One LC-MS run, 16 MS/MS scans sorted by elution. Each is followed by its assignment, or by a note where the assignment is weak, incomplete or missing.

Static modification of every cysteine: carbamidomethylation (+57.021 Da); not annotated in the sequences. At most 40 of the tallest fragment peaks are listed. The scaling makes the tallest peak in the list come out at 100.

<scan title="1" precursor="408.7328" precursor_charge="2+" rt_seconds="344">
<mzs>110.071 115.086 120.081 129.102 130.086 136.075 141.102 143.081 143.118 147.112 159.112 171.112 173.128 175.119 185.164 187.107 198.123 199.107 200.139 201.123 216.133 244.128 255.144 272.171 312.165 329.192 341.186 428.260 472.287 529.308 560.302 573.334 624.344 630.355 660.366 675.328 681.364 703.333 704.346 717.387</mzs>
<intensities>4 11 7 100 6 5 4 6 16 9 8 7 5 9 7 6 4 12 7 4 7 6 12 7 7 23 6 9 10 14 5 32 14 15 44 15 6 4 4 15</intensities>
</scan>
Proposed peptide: SISGSPLR (prob. 40%) or KADQNLK (prob. 25%)
Fragment ions (best match):
mz,ion
529.308,y5+
624.344,b7-H2O+
472.287,y4+
175.119,y1+
173.128,a2+
201.123,b2+

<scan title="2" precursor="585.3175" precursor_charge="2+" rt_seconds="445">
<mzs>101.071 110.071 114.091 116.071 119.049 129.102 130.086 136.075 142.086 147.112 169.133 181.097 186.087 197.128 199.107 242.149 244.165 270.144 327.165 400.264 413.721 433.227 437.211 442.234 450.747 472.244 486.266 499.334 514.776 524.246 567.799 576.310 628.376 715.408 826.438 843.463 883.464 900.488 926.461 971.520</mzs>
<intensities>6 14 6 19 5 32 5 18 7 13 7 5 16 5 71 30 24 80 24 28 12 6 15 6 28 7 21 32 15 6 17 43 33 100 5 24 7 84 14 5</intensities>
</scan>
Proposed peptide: unassigned

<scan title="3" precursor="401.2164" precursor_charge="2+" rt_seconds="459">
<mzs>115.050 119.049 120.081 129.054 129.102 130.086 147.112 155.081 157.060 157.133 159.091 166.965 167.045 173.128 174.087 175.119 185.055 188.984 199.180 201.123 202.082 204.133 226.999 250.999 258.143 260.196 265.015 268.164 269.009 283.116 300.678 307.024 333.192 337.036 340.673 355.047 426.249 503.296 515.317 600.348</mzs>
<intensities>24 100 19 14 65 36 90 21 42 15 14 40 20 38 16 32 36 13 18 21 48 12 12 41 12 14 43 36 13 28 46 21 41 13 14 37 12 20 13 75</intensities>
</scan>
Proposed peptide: SNPGIWK (prob. 60%)
Fragment ions:
mz,ion
147.112,y1+
600.348,y5+
129.102,y1-H2O+
202.082,b2+
300.678,y5++
333.192,y2+
130.086,y1-NH3+
268.164,internal PGI
185.055,b2-NH3+
503.296,y4+
174.087,a2+
159.091,W immonium

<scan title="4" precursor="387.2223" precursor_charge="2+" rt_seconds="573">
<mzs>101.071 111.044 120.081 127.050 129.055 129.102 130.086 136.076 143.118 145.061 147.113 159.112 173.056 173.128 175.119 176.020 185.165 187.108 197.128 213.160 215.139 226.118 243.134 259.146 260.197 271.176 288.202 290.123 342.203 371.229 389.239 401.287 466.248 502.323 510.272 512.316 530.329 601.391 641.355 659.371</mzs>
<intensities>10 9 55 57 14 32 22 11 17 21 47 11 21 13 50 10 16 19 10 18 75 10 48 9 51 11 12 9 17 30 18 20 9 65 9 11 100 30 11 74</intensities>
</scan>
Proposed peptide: GDVLEIK (prob. 95%)
Error: -3.9 ppm; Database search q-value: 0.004
Fragment ions:
mz,ion
502.323,y4+
260.197,y2+
147.113,y1+
129.102,y1-H2O+
601.391,y5+
371.229,y3-H2O+
130.086,y1-NH3+
145.061,a2+
173.056,b2+
389.239,y3+
342.203,internal VLE

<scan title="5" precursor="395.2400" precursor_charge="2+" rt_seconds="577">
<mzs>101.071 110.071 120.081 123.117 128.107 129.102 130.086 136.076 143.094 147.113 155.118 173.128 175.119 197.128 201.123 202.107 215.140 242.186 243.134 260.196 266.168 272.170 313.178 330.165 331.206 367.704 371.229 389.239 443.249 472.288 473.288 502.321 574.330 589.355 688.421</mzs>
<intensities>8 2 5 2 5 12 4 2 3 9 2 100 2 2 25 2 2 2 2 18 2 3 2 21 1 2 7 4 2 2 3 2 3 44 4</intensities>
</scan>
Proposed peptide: TVSLEIK (prob. 98%)
Error: +1.4 ppm; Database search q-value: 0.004
Fragment ions:
mz,ion
173.128,a2+
589.355,y5+
201.123,b2+
330.165,internal SLE
260.196,y2+
129.102,y1-H2O+
147.113,y1+
371.229,y3-H2O+
130.086,y1-NH3+
389.239,y3+
688.421,y6+
215.140,internal LE-CO
443.249,internal SLEI
242.186,y2-H2O+
502.321,y4+
243.134,internal LE

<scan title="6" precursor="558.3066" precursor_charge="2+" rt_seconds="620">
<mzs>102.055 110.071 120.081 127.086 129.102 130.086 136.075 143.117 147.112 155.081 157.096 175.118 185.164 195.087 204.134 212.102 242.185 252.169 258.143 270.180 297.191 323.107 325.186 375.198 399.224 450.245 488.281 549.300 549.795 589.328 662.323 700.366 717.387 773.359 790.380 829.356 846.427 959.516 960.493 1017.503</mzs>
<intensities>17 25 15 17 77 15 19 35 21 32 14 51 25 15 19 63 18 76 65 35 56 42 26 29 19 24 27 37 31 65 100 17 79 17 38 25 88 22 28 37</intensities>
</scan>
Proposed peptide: VGIEARDEVK (prob. 65%)
Fragment ions:
mz,ion
846.427,y7+
717.387,y6+
129.102,a2+
252.169,b3-H2O+
549.300,parent-H2O++
270.180,b3+
549.795,parent-NH3++
959.516,y8+
147.112,y1+
399.224,b4+
242.185,a3+
700.366,y6-NH3+
102.055,E immonium
130.086,y1-NH3+
157.096,b2+

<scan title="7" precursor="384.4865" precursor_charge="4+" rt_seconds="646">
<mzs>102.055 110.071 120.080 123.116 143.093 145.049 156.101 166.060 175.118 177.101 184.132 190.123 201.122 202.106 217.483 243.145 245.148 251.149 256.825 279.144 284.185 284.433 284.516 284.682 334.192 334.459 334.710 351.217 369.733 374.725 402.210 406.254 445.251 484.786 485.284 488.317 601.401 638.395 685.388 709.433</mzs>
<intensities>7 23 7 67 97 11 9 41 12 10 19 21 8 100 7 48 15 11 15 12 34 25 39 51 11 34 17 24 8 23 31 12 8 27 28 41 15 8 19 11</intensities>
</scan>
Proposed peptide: unknown

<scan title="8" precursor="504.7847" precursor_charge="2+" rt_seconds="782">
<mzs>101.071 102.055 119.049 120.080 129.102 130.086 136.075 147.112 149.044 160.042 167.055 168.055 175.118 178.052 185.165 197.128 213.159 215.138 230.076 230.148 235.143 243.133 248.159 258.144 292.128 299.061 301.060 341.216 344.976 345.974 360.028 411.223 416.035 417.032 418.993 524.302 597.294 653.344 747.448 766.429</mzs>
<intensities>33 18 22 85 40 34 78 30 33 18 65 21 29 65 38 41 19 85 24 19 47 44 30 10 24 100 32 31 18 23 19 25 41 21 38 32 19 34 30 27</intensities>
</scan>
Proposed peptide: EILELYTK (prob. 95%)
Error: +0.9 ppm; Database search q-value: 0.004
Fragment ions:
mz,ion
215.138,a2+
136.075,Y immonium
243.133,b2+
129.102,y1-H2O+
130.086,y1-NH3+
653.344,y5+
524.302,y4+
248.159,y2+
147.112,y1+
766.429,y6+
411.223,y3+
230.148,y2-H2O+
102.055,a1+

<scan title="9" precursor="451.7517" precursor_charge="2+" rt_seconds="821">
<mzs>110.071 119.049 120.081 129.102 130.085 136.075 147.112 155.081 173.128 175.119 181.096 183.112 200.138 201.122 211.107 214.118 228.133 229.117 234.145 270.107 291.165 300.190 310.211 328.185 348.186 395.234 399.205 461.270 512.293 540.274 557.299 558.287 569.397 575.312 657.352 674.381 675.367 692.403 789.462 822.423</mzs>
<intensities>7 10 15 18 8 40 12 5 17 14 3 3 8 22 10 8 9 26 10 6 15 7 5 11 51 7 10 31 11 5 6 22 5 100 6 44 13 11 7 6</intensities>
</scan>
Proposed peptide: DIVLNNSK (prob. 70%) or DIVNLNSK (prob. 10%)
Fragment ions (best match):
mz,ion
575.312,y5+
348.186,y3+
674.381,y6+
229.117,b2+
201.122,a2+
558.287,y5-NH3+
129.102,y1-H2O+
147.112,y1+
328.185,b3+
211.107,b2-H2O+
234.145,y2+
228.133,internal LN
200.138,internal LN-CO
130.085,y1-NH3+
300.190,a3+
657.352,y6-NH3+
557.299,y5-H2O+

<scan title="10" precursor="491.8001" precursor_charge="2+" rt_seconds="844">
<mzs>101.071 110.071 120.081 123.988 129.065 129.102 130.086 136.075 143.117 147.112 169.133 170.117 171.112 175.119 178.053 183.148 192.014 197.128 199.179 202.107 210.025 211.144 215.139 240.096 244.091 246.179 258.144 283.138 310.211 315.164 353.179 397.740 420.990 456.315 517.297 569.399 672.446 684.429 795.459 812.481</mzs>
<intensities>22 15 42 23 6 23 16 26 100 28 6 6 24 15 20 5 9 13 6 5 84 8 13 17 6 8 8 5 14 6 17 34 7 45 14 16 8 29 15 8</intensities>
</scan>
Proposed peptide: GLQDLPLVK (prob. 98%)
Error: -0.2 ppm; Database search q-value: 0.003
Fragment ions:
mz,ion
143.117,a2+
456.315,y4+
397.740,y7-H2O++
684.429,y6+
147.112,y1+
171.112,b2+
129.102,y1-H2O+
101.071,Q immonium
569.399,y5+
130.086,y1-NH3+
795.459,y7-NH3+
310.211,internal PLV
812.481,y7+
211.144,internal LP
246.179,y2+
244.091,internal QD
183.148,internal LP-CO

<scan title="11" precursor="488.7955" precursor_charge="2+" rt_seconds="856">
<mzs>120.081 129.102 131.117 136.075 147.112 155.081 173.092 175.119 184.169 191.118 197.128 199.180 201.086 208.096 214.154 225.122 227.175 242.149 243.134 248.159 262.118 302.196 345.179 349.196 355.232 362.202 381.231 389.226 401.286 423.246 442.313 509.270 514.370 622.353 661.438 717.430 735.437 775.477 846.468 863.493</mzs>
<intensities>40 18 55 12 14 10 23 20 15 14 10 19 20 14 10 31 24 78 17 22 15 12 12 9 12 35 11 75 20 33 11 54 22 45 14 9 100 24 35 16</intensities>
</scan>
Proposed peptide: IQLLFNTK (prob. 99%)
Error: +1.2 ppm; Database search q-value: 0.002
Fragment ions:
mz,ion
735.437,y6+
242.149,b2+
509.270,y4+
622.353,y5+
120.081,F immonium
846.468,y7-NH3+
362.202,y3+
423.246,y7-H2O++
225.122,b2-NH3+
227.175,internal LL
248.159,y2+
199.180,internal LL-CO
129.102,y1-H2O+
863.493,y7+
262.118,internal FN
147.112,y1+
345.179,y3-NH3+
355.232,b3+
214.154,a2+
717.430,y6-H2O+

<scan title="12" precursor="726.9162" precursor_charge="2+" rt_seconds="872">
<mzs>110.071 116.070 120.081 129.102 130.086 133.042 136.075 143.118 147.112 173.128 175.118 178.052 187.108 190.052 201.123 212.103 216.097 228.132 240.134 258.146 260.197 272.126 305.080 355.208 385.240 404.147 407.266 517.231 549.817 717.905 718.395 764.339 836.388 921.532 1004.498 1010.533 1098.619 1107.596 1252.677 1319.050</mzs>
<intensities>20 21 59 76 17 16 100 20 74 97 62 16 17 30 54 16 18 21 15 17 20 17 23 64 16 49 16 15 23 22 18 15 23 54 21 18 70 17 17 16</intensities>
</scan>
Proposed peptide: unknown

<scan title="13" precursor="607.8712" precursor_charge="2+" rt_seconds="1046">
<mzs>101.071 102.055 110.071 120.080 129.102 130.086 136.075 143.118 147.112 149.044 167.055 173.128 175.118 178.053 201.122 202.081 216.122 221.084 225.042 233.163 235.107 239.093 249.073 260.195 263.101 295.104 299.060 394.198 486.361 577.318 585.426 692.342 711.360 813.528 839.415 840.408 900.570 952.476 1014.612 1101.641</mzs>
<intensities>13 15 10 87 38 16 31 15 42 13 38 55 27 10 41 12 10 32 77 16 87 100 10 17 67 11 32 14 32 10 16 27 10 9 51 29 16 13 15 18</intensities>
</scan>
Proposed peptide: LSNSDLVLLIK (prob. 99%)
Error: -0.3 ppm; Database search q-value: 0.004
Fragment ions:
mz,ion
173.128,a2+
147.112,y1+
201.122,b2+
129.102,y1-H2O+
486.361,y4+
1101.641,y10+
260.195,y2+
585.426,y5+
900.570,y8+
130.086,y1-NH3+
1014.612,y9+
711.360,b7-H2O+

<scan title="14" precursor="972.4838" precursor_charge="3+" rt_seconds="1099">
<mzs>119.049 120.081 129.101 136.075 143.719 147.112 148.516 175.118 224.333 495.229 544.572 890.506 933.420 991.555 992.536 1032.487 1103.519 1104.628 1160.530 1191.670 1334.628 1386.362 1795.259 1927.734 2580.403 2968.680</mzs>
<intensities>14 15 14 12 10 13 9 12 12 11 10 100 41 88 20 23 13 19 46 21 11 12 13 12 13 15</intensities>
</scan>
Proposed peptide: KGEEDFNIVQSSDSSTSITPATSLVFR (prob. 90%)
Error: +3.4 ppm; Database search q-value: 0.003
Fragment ions:
mz,ion
890.506,y8+
991.555,y9+
933.420,b8+
1032.487,b9+
1191.670,y11+
1104.628,y10+
120.081,F immonium
175.118,y1+
1334.628,b12+

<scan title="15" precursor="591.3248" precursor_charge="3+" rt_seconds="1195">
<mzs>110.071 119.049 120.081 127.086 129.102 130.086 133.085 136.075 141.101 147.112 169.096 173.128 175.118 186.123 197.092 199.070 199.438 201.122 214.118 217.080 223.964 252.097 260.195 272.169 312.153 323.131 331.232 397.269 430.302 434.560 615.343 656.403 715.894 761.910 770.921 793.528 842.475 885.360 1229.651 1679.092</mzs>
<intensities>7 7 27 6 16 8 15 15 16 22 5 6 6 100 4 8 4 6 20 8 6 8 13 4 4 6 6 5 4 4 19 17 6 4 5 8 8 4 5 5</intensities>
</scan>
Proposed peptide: NVESLSDAYHLIVALK (prob. 90%)
Error: +0.5 ppm; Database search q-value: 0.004
Fragment ions:
mz,ion
186.123,a2+
147.112,y1+
214.118,b2+
615.343,y11++
129.102,y1-H2O+
136.075,Y immonium
260.195,y2+
130.086,y1-NH3+
793.528,y7+
217.080,internal ES
199.070,internal ES-H2O
110.071,H immonium
173.128,internal SL-CO
331.232,y3+
201.122,internal SL
770.921,y14-H2O++
397.269,y7++
197.092,b2-NH3+
430.302,y4+

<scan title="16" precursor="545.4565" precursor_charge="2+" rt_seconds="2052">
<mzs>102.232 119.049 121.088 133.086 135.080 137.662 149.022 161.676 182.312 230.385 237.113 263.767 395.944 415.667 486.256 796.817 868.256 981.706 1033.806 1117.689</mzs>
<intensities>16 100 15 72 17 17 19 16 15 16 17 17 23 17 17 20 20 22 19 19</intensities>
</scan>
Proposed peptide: unknown

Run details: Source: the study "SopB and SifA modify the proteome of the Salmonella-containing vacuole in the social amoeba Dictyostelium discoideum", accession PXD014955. The study covers Dictyostelium discoideum and Salmonella enterica subsp. enterica serovar Typhimurium str. 14028S. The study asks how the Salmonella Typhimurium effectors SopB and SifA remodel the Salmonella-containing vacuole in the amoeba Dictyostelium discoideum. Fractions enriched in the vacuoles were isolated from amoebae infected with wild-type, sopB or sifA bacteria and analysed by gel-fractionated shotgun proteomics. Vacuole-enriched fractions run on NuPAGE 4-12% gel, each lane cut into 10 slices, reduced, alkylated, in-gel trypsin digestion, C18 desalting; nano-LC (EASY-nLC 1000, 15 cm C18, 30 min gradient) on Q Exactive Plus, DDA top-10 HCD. Conditions of this sample: fraction: gel slice 2. Digested with trypsin. Fragmentation was carried out by HCD.